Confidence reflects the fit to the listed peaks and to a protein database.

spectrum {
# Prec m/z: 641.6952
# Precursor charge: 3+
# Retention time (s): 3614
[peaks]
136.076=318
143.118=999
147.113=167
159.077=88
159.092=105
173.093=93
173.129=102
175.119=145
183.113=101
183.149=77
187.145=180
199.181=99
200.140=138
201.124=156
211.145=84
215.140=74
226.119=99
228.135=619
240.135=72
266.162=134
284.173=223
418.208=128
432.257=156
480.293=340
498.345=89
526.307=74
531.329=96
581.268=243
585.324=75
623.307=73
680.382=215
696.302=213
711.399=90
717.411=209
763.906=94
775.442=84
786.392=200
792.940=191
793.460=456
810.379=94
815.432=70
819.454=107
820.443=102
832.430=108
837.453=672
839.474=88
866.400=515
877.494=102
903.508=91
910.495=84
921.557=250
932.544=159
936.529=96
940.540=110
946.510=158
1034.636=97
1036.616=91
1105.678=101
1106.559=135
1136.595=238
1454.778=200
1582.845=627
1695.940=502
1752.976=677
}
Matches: {"(+57.02)-LGLGASFDALKLAEPVHK": "65%", "LGLGASFD(+57.02)ALKLAEPVHK": "20%", "anything else": "15%"}
The site of the modification is ambiguous.
Taxon: Candida albicans
Explained peaks for the leading candidate: 147.113 (y(1)) | 284.173 (y(2)) | 480.293 (y(4)) | 680.382 (y(6)) | 793.460 (y(7)) | 921.557 (y(8)) | 1034.636 (y(9)) | 1105.678 (y(10)) | 1454.778 (y(13)) | 1582.845 (y(15)) | 1695.940 (y(16)) | 1752.976 (y(17)) | 228.135 (b(2)) | 820.443 (b(16)^2) | 266.162 (y(2)-18) | 775.442 (y(7)-18) | 839.474 (y(16)-18^2) | 143.118 (a(1)) | 200.140 (a(2)) | 159.077 (AS internal)

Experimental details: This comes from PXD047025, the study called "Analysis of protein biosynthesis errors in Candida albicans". Derived from Candida albicans. The sample: strain: T0; genotype: wild type; material: cells; medium: YPD; time: exponential phase (OD 1.0-1.5). The peptides result from digestion with trypsin. Spectrometer: Q Exactive.